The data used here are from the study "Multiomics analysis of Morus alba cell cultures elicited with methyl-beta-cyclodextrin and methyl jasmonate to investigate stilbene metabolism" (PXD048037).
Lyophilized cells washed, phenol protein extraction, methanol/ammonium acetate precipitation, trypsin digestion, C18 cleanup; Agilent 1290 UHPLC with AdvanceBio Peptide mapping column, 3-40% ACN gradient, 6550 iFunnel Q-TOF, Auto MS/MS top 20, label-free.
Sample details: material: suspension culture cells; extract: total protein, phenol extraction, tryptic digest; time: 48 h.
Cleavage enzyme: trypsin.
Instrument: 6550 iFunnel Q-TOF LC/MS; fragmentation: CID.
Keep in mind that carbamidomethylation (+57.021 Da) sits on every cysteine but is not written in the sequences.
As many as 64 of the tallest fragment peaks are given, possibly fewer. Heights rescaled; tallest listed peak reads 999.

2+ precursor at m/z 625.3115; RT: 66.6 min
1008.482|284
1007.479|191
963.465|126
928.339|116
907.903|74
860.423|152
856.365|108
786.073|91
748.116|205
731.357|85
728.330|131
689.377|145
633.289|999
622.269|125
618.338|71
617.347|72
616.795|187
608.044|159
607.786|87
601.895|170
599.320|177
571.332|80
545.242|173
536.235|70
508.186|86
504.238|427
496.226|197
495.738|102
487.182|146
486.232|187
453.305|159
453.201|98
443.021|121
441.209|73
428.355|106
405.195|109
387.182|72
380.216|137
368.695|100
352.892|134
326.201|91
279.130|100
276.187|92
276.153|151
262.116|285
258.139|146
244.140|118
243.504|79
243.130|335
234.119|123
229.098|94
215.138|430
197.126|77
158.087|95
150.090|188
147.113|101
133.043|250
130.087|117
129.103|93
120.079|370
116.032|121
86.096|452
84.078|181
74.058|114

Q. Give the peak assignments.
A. y(1) +K 147.113, y(2) +E 276.153, y(3) +E 405.195, y(4) +M 536.235, y(5) +P 633.289, y(7) +NL 860.423, y(8) +F 1007.479, b(2) +EL 243.130, b(4) +FN 504.238, y(1)-H2O 129.103, y(1)-NH3 130.087, y(2)-H2O 258.139, y(3)-H2O 387.182, y(8)-NH3 2+ 495.738, b(4)-H2O 486.232, b(5)-H2O 599.320, a(2) 215.138, parent-NH3 2+ 616.795, PM internal 229.098, FN internal 262.116, PMEE internal 487.182, L/I immonium 86.096, F immonium 120.079

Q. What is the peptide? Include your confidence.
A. ELFNLPMEEK (0.99)

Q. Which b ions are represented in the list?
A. b2 and b4.